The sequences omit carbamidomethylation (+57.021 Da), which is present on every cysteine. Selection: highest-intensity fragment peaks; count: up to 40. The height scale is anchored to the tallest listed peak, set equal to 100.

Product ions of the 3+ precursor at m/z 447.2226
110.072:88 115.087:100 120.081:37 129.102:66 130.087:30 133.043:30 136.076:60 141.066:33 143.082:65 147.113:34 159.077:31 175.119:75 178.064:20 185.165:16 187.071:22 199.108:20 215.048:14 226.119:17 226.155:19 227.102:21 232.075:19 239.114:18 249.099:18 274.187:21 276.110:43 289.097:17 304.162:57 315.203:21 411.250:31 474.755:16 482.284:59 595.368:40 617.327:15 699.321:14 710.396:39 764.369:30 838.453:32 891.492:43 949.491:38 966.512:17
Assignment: AAACQQDIAHVR
Confidence in the match: 0.99
PTMs: only the fixed ones
Calculated mass: 1338.6463 Da
Precursor mass error: -0.2 ppm
Intensity explained: 50%
Cleavages seen: 9 of 11
Peptide ends: one end was not made by the enzyme
Residues the ladder does not order: A3-C4
Labelled peaks:
110.072:88(imm(H)) 115.087:100(a2) 120.081:37(?) 129.102:66(?) 130.087:30(?) 133.043:30(imm(C(cam))) 136.076:60(?) 141.066:33(?) 143.082:65(b2) 147.113:34(?) 159.077:31(?) 175.119:75(y1) 178.064:20(?) 185.165:16(?) 187.071:22(?) 199.108:20(?) 215.048:14(?) 226.119:17(?) 226.155:19(?) 227.102:21(?) 232.075:19(int. AC) 239.114:18(?) 249.099:18(?) 274.187:21(y2) 276.110:43(?) 289.097:17(int. CQ) 304.162:57(?) 315.203:21(?) 411.250:31(y3) 474.755:16(y8-H2O++) 482.284:59(y4) 595.368:40(y5) 617.327:15(?) 699.321:14(?) 710.396:39(y6) 764.369:30(?) 838.453:32(y7) 891.492:43(?) 949.491:38(y8-NH3) 966.512:17(y8)

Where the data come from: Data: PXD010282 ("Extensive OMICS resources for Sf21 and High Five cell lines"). Species listed for the study: Spodoptera frugiperda and Trichoplusia ni. Sample conditions: strain: Sf21; material: cells; extract: tryptic peptides, high pH reversed-phase prefractionated; method: MaxQuant Andromeda peak list, HCD FTMS. For digestion, trypsin was used. These are deconvoluted peaks, so an ion of higher charge, the precursor included, can appear at its 1+ m/z.